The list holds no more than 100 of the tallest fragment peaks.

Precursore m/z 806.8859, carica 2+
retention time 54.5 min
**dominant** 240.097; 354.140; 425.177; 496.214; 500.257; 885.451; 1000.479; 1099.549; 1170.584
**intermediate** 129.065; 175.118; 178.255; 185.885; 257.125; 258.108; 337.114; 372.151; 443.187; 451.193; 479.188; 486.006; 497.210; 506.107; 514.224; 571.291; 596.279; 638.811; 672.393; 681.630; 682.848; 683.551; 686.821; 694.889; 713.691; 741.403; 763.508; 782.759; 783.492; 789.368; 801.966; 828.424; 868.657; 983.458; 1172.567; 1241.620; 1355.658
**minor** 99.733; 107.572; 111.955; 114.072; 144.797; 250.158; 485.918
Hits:
1. QQNAVMRLYHDHT (0.35)
2. anything else (0.65)
Measured neutral mass: 1611.757 Da
Peak annotations: [(240.097, "b2-NH3"), (257.125, "b2"), (354.140, "b3-NH3"), (372.151, "y3"), (425.177, "b4-NH3"), (828.424, "b7"), (1241.620, "b10")]

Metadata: Sample details: organism: Saccharomyces cerevisiae. Cleaved with trypsin. Frag. method: HCD.